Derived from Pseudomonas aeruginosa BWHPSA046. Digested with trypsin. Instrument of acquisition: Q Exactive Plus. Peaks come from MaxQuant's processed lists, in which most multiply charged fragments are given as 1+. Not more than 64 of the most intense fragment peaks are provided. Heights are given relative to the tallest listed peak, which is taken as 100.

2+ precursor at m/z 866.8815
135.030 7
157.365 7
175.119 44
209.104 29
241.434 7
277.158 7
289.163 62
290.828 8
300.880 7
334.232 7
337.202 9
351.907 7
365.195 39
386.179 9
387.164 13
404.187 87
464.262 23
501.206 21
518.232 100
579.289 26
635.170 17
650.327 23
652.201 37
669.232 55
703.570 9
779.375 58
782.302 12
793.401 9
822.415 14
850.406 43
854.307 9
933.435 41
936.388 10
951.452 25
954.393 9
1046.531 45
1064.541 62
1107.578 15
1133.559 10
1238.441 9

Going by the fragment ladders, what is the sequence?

Neutral precursor mass: 1731.748 Da, from m/z 866.8815 at charge 2+.

We read the y series from the C-terminus, starting from water plus a proton (19.018):
y1 175.119: +156.101 = R
y2 289.163: +114.044 = N
y3 404.187: +115.024 = D
y4 518.232: +114.045 = N
y5 669.232: +151.000 = C(+47.98)
y6 782.302: +113.070 = L/I
y8 954.393: +172.091 = a mass that would fit A + T
Between the last y ion and the whole peptide (MH+): 778.36 = unidentified residues

The b series goes from the N-terminus, and its starting value is a proton (1.007):
b2 209.104: +208.097 = a mass that would fit A + H
b 365.195: +156.091 = a mass that would fit R, or G + V
b 464.262: +99.067 = V
b 579.289: +115.027 = D
b 650.327: +71.038 = A
b 779.375: +129.048 = E
b 850.406: +71.031 = A
b 951.452: +101.046 = T
b 1064.541: +113.089 = L/I

Putting the steps together: (208.097 Da)(156.091 Da)VDAEATLC[Trioxidation]NDNR. This is not a full sequence. I and L are not distinguished.

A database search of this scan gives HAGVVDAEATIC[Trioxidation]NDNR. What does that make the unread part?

HA accounts for the 208.097 gap (calc. 208.096).
GV accounts for the 156.091 gap (calc. 156.090).
Peptide mass: 1731.748 Da (calculated).

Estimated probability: 90%
Peak annotations:
ion	m/z
y1	175.119
b2	209.104
y2	289.163
a4	337.202
b4	365.195
y3-H2O	386.179
y3-NH3	387.164
y3	404.187
b5	464.262
y4-NH3	501.206
y4	518.232
b6	579.289
b7	650.327
y5-NH3	652.201
y5	669.232
b8	779.375
y6	782.302
a9	822.415
b9	850.406
b10-H2O	933.435
y8-H2O	936.388
b10	951.452
y8	954.393
b11-H2O	1046.531
b11	1064.541